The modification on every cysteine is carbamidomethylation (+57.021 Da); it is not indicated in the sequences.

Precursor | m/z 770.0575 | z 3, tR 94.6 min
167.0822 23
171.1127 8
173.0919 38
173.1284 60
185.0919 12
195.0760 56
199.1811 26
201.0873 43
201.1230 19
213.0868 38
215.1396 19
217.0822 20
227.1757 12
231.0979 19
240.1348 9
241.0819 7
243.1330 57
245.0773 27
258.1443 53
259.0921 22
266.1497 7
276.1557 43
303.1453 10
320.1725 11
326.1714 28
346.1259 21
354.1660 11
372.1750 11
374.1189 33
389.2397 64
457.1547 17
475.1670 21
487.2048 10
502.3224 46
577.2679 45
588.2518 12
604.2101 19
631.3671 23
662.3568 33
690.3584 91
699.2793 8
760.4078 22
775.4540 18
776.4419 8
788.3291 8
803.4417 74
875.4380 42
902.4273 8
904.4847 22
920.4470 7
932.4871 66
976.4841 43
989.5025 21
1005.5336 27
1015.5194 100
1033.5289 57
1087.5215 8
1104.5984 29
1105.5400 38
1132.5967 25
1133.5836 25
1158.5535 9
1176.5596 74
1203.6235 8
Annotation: 276.1557 [y2] | 389.2397 [y3] | 502.3224 [y4] | 631.3671 [y5] | 760.4078 [y6] | 875.4380 [y7] | 976.4841 [y8] | 1105.5400 [y9] | 1176.5596 [y10] | 320.1725 [b2] | 577.2679 [b4] | 690.3584 [b5] | 803.4417 [b6] | 932.4871 [b7] | 1033.5289 [b8] | 1132.5967 [b9] | 1203.6235 [b10] | 258.1443 [y2-H2O] | 1087.5215 [y9-H2O] | 1158.5535 [y10-H2O] | 303.1453 [b2-NH3] | 1015.5194 [b8-H2O] | 904.4847 [a7] | 1005.5336 [a8] | 1104.5984 [a9] | 171.1127 [int VA] | 173.0919 [int AE-CO] | 173.1284 [int TV-CO] | 199.1811 [int LL-CO] | 201.0873 [int AE] | 201.1230 [int TV] | 213.0868 [int ET-H2O] | 215.1396 [int LE-CO] | 217.0822 [int TD] | 227.1757 [int LL] | 231.0979 [int ET] | 241.0819 [int EE-H2O] | 243.1330 [int LE] | 245.0773 [int DE] | 259.0921 [int EE] | 346.1259 [int ETD] | 354.1660 [int EEL-H2O] | 372.1750 [int EEL] | 374.1189 [int DEE] | 475.1670 [int ETDE] | 487.2048 [int DEEL]
Peptide call: YREQLLETVAETDEELLEK
Probability correct: 99%
Modifications: none
Calculated mass: 2307.1482 Da
Matched intensity: 83%
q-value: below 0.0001

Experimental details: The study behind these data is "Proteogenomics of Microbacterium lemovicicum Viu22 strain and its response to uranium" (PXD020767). Organism: Microbacterium sp. LEw-1055. Sample conditions: strain: Viu22. Protease: trypsin. Mass spectrometer used: Q Exactive HF.